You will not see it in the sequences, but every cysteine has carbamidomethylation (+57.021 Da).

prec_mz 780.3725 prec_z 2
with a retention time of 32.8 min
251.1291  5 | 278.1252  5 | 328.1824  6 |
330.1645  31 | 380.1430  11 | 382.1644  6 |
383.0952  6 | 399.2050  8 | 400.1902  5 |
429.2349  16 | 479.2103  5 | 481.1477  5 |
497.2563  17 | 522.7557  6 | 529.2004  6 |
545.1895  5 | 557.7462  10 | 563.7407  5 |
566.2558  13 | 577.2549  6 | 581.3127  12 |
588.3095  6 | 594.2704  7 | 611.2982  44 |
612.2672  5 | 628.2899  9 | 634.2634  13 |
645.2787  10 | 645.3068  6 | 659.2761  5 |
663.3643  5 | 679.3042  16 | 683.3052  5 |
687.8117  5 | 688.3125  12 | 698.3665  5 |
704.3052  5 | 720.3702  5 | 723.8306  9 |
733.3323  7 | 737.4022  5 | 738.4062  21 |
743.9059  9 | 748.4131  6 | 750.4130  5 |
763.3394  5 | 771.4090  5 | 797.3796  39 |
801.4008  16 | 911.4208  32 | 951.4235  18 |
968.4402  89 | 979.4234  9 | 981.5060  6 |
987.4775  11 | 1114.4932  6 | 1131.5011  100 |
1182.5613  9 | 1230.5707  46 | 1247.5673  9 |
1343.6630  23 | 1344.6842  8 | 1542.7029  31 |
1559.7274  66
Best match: TDIVYGNWNGQHR, 99%
Modifications: none
Elemental formula: C68H98N22O21
Calculated mass: 1558.7277 Da
Cleavages seen: 8 of 12
Residues whose order the peaks leave open: T1-D2, G10-R13
Peak assignments: 330.1645 [b3], 429.2349 [b4], 497.2563 [y4], 557.7462 [y9-NH3 2+], 566.2558 [y9 2+], 594.2704 [y5-NH3], 611.2982 [y5], 797.3796 [y6], 911.4208 [y7], 951.4235 [y8-NH3], 968.4402 [y8], 1131.5011 [y9], 1230.5707 [y10], 1343.6630 [y11], 1559.7274 [precursor]

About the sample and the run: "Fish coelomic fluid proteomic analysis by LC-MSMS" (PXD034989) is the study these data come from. Protease: trypsin. The measurements were made on timsTOF Pro.